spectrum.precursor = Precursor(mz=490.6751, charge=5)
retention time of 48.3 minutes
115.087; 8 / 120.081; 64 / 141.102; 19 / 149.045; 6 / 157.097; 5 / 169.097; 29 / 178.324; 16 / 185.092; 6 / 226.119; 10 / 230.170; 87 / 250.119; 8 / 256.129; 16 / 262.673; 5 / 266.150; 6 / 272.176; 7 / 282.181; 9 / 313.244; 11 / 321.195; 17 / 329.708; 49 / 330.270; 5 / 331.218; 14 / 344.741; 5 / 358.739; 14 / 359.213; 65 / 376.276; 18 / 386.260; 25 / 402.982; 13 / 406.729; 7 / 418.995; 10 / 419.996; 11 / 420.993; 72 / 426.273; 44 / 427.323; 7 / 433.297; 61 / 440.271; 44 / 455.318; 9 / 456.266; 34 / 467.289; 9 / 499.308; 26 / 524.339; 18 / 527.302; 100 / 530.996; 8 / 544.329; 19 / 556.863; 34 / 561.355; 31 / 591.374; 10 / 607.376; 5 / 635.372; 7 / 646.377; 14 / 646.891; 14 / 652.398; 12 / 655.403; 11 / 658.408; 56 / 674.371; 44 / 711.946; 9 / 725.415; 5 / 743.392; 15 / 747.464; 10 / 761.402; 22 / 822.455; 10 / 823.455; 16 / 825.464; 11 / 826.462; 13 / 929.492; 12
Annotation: 527.302 is b(3); 230.170 is tag ion; 359.213 is b(1); 120.081 is imm(F); 433.297 is y(2); 658.408 is y(4); 329.708 is y(4)^2; 674.371 is b(4); 456.266 is b(2); 556.863 is y(6)^2; 561.355 is y(3); 169.097 is internal-PA; 499.308 is a(3); 761.402 is b(5); 141.102 is internal-PA-CO; 544.329 is y(3)-NH3; 376.276 is y(1); 321.195 is y(4)-NH3^2; 256.129 is internal-SPA; 743.392 is b(5)-H2O; 646.377 is a(4); 331.218 is a(1); 929.492 is b(7); 655.403 is y(8)-H3PO4^2; 591.374 is y(7)-H3PO4^2; 747.464 is y(10)-H3PO4^2; 226.119 is internal-PQ; 455.318 is internal-PK[TMT6plex]; 711.946 is y(9)-H3PO4^2; 282.181 is internal-PAL; 427.323 is internal-PK[TMT6plex]-CO; 185.092 is internal-SP; 157.097 is internal-SP-CO
Peptide matches:
1. [TMT6plex]-EPAFSPALQS[Phospho]PK[TMT6plex]PQGK[TMT6plex]	confident
Modifications: a TMT 6/10/11-plex tag on the N-terminus, phosphorylation on S10, a TMT 6/10/11-plex tag on K12 and a TMT 6/10/11-plex tag on K16; Molecular formula: C100[13C]12H181N23[15N]3O32P; Calculated mass: 2448.3386 Da; Matched intensity: 68%; Bond coverage: 11 of 15; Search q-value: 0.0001; Source protein: Isoform 3 of Echinoderm microtubule-associated protein-like 1 (Eml1, Q05BC3-3); Location: 176-191

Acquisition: The sample derives from Mus musculus. Sample conditions: strain: C57BL/6J; material: quadriceps muscle; extract: TiO2 phosphopeptide enrichment (acetyl-lysine flow-through); sex: male; mixed groups: young, aged, aged + Corylin, pooled reference. Peptides were generated by digestion with trypsin. Instrument: Orbitrap Fusion Lumos.